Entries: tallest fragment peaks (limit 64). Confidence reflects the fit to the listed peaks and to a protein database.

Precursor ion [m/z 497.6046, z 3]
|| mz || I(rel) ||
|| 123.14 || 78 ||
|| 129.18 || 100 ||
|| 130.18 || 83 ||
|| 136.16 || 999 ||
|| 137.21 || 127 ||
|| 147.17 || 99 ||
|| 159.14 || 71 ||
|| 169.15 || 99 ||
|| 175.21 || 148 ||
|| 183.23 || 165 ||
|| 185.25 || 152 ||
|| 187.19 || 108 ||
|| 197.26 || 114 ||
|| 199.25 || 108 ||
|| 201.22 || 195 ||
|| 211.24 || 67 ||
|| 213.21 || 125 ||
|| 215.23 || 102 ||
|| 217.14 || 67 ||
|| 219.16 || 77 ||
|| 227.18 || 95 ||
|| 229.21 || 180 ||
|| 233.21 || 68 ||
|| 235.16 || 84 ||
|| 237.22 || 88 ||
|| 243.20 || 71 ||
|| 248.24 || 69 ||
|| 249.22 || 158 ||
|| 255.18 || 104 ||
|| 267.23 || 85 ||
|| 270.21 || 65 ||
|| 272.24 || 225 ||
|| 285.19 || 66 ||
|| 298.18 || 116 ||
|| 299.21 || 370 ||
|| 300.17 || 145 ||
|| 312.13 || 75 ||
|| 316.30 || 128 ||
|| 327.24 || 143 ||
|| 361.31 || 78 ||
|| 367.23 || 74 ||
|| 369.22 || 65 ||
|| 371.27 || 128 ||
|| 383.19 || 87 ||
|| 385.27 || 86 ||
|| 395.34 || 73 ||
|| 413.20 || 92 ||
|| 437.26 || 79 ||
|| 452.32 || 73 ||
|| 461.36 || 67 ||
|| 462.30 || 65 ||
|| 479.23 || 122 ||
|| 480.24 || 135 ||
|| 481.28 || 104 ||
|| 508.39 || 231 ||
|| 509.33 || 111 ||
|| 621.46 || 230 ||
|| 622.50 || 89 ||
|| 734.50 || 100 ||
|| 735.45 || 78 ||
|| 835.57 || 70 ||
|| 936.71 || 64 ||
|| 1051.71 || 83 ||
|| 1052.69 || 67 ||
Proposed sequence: YYIDTTILHVPR
Reliability: confident, 99%
Elemental formula: C70H107N17O19
Calculated monoisotopic mass: 1489.7929 Da
Precursor error: -0.6 ppm
Explained intensity: 37%
Bonds covered: 10 of 11
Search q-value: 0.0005
Taxon: Apis mellifera
Measured neutral mass: 1489.792 Da
Order not fixed by the main ion series: none
Annotated peaks: {"136.16": "imm(Y)", "175.21": "y1", "272.24": "y2", "299.21": "a2", "327.24": "b2", "371.27": "y3", "508.39": "y4", "621.46": "y5", "622.50": "y5 isotope", "734.50": "y6", "835.57": "y7", "936.71": "y8", "1051.71": "y9", "1052.69": "y9 isotope"}

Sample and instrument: The specimen is from Apis mellifera. Proteolytic enzyme: trypsin. Run on Orbitrap Exploris 240, fragmented with HCD. Fragment m/z values are accurate only to about 0.5.